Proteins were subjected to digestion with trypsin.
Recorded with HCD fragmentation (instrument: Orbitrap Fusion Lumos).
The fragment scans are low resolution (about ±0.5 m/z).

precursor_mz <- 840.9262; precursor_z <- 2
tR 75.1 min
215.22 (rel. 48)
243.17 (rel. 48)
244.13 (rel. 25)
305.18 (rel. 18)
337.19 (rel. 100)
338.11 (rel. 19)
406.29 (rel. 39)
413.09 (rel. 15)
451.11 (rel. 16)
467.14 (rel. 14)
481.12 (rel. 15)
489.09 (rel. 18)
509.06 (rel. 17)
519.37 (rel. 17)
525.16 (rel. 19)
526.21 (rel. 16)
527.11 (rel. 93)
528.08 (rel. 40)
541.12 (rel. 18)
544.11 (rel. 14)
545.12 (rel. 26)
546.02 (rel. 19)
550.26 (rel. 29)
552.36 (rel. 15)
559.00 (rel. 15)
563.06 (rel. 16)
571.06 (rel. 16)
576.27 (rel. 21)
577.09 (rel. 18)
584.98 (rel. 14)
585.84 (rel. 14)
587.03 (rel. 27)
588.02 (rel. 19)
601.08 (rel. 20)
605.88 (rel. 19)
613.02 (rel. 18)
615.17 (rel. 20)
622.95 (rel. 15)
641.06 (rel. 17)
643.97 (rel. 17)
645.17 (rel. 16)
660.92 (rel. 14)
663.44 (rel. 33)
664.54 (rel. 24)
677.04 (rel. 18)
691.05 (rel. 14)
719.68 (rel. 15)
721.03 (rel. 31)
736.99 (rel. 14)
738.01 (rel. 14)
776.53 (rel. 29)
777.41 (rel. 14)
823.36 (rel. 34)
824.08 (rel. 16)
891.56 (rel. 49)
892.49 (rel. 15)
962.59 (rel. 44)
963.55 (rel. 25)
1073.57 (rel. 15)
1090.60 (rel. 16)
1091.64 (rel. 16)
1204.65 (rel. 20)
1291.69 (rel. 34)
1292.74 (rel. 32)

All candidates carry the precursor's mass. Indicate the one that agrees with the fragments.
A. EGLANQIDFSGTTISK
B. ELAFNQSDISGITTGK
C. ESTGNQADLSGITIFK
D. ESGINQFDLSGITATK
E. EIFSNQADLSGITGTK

(E)

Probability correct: 99%
Assigned peaks: {"215.22": "a2", "243.17": "b2", "305.18": "y3", "406.29": "y4", "519.37": "y5", "576.27": "y6", "663.44": "y7", "776.53": "y8", "777.41": "y8 iso1", "891.56": "y9", "892.49": "y9 iso1", "962.59": "y10", "963.55": "y10 iso1", "1073.57": "y11-NH3", "1090.60": "y11", "1204.65": "y12", "1291.69": "y13", "1292.74": "y13 iso1"}